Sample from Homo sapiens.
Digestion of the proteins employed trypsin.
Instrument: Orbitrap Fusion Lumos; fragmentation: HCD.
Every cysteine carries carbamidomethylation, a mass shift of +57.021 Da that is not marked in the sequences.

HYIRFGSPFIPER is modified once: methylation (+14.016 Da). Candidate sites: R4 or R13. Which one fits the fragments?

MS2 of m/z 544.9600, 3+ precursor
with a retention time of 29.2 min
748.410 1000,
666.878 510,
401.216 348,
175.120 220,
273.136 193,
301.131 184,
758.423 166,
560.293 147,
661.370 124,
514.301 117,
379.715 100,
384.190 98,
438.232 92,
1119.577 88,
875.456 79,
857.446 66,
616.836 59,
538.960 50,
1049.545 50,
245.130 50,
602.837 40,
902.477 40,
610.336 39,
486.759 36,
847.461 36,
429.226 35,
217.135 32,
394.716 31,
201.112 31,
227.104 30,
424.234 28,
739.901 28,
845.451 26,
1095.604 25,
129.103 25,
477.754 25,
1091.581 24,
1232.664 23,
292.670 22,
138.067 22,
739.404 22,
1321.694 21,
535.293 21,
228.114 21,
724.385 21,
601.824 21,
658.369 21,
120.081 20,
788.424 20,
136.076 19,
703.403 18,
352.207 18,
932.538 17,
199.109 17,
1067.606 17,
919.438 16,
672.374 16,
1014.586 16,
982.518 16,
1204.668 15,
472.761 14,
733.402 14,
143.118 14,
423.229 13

Modified at R4: HYIR(+14.02)FGSPFIPER. Ion evidence (y1 at 175.120, y3 at 401.216 and y6 at 758.423) fits R4, not R13.

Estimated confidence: 0.90
Ions assigned:
* 175.120 = y1
* 401.216 = y3
* 201.112 = y3++
* 514.301 = y4
* 661.370 = y5
* 758.423 = y6
* 379.715 = y6++
* 845.451 = y7
* 423.229 = y7++
* 902.477 = y8
* 1049.545 = y9
* 610.336 = y10++
* 666.878 = y11++
* 748.410 = y12++
* 301.131 = b2
* 292.670 = b4++
* 788.424 = b6
* 394.716 = b6++
* 875.456 = b7
* 438.232 = b7++
* 486.759 = b8++
* 1119.577 = b9
* 560.293 = b9++
* 1232.664 = b10
* 616.836 = b10++
* 384.190 = y3-NH3
* 601.824 = y10-NH3++
* 658.369 = y11-NH3++
* 739.404 = y12-H2O++
* 739.901 = y12-NH3++
* 857.446 = b7-H2O
* 429.226 = b7-H2O++
* 477.754 = b8-H2O++
* 273.136 = a2
* 847.461 = a7
* 1091.581 = a9
* 1204.668 = a10
* 538.960 = precursor-H2O+++
* 199.109 = internal PE-CO
* 217.135 = internal PF-CO
* 227.104 = internal PE
* 245.130 = internal PF
* 120.081 = Imm-F
* 136.076 = Imm-Y